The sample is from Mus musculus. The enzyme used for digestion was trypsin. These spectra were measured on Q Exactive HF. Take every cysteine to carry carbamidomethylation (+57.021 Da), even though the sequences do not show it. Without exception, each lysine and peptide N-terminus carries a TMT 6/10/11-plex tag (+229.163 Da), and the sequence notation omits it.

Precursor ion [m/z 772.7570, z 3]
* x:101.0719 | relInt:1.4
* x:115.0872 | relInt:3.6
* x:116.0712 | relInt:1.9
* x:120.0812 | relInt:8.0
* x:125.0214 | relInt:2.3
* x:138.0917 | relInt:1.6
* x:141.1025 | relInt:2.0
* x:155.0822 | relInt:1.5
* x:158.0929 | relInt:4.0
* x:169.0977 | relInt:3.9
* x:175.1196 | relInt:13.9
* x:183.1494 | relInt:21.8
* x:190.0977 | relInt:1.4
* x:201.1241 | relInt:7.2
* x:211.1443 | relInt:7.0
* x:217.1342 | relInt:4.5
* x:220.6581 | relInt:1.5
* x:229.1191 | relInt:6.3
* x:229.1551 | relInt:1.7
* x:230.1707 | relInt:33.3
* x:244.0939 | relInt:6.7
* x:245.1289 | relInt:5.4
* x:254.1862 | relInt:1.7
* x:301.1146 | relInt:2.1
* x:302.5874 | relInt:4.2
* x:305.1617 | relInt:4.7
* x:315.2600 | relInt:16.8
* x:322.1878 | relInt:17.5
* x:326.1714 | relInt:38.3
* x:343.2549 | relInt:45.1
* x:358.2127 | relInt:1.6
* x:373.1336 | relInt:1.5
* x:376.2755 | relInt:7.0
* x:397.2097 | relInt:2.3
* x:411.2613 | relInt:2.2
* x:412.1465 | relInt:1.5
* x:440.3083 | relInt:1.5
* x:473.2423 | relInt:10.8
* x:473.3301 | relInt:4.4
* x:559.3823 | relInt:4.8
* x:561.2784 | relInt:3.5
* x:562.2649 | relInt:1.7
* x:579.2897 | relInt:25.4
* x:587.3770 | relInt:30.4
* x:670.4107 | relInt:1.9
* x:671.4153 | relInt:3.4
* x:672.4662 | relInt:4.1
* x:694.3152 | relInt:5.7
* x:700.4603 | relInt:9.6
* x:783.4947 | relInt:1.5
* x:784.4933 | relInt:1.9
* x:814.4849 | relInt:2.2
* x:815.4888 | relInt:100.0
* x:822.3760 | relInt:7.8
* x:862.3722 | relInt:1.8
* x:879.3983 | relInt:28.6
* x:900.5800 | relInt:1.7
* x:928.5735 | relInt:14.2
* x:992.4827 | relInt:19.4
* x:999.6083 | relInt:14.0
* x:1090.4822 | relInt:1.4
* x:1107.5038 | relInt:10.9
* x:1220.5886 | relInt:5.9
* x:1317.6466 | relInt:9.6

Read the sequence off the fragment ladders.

Precursor m/z 772.7570 at 3+ works out to 2315.249 Da neutral mass.

y-ion series, C-terminus onward, starting at 19.018 (water plus a proton):
y1 175.1196: +156.1018 = R
y2 322.1878: +147.0682 = F
y4 579.2897: +257.1019 = tentatively A + W, or C(+57.02) + P, or E + Q, order unknown
y5 694.3152: +115.0255 = D
y? 822.3760: +128.0608 = tentatively Q, or A + G, order unknown
y? 879.3983: +57.0223 = G
y? 992.4827: +113.0844 = L/I
y? 1107.5038: +115.0211 = D
y? 1220.5886: +113.0848 = L/I
y? 1317.6466: +97.0580 = P
From the final y ion to the whole peptide (MH+): 998.61 = an unread stretch

Start at 1.007 (a proton) and follow the b series from the N-terminus:
b1 343.2549: +342.2476 = L/I with the terminal +229.16
b2 440.3083: +97.0534 = P
b3 587.3770: +147.0687 = F
b4 700.4603: +113.0833 = L/I
b5 815.4888: +115.0285 = D
b6 928.5735: +113.0847 = L/I
b7 999.6083: +71.0348 = A

Putting the steps together: LPFLDLAPLDLG[128.0608]D[257.1019]FR. This is not a full sequence. Each L may be isoleucine.

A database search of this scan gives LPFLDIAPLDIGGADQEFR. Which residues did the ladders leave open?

128.0608 Da is GA, whose residues add up to 128.059.
257.1019 Da is QE, whose residues add up to 257.101.
Peptide mass: 2315.236 Da (calculated).

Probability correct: 0.99
Assigned peaks:
175.1196 → y1
322.1878 → y2
579.2897 → y4
694.3152 → y5
822.3760 → y7
879.3983 → y8
992.4827 → y9
1107.5038 → y10
1220.5886 → y11
1317.6466 → y12
343.2549 → b1
440.3083 → b2
587.3770 → b3
700.4603 → b4
815.4888 → b5
928.5735 → b6
999.6083 → b7
158.0929 → y1-NH3
305.1617 → y2-NH3
561.2784 → y4-H2O
562.2649 → y4-NH3
862.3722 → y8-NH3
1090.4822 → y10-NH3
315.2600 → a1
559.3823 → a3
672.4662 → a4
900.5800 → a6
141.1025 → int. AP-CO
169.0977 → int. AP
183.1494 → int. PL-CO
201.1241 → int. LD-CO
211.1443 → int. PL
217.1342 → int. PF-CO
229.1191 → int. LD
244.0939 → int. DQ
245.1289 → int. PF
301.1146 → int. GGAD
326.1714 → int. PLD
358.2127 → int. PFL
373.1336 → int. DQE
397.2097 → int. DIAP
473.2423 → int. PFLD
101.0719 → imm. Q
120.0812 → imm. F
230.1707 → tag ion